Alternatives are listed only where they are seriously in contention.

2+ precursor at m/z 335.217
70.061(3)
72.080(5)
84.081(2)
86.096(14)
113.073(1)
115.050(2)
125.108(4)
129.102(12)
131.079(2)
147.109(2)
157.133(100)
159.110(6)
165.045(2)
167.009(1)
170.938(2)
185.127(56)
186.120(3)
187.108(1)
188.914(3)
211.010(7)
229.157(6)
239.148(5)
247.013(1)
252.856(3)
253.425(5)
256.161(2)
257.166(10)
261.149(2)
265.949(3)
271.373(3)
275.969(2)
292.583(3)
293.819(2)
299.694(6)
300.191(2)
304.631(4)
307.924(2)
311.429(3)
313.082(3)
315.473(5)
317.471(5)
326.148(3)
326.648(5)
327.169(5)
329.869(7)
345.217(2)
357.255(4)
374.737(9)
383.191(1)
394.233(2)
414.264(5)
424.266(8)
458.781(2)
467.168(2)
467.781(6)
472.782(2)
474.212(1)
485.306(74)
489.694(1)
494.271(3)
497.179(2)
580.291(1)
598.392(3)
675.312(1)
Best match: AIAGKPL [0.85]
Mods: none
Formula: C31H56N8O8
Theoretical neutral mass: 668.4221 Da
Explained intensity: 60%
Protein match: NAD(P)/FAD-dependent oxidoreductase (ndh, I3R533)
Fragment matches:
mz,ion
229.16,y2
357.26,y3
414.26,y4
485.31,y5
598.39,y6
299.69,y6++
185.13,b2
256.16,b3
157.13,a2
84.08,imm. K-NH3
86.10,imm. L/I

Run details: Derived from Haloferax mediterranei ATCC 33500. The sample: strain: R-4 (ATCC 33500); material: membrane fraction (detergent micelles); genotype: wild type; treatment: anaerobic with 50 mM nitrate (denitrifying); time: 6 days anaerobic incubation; medium: 20% salt water with 0.5% yeast extract; extract: Triton X-100 solubilised membrane proteins; method: reversed-phase peptide LC, positive ESI QTOF, Auto MS/MS. Proteolysis: trypsin. How were the ions fragmented? By CID.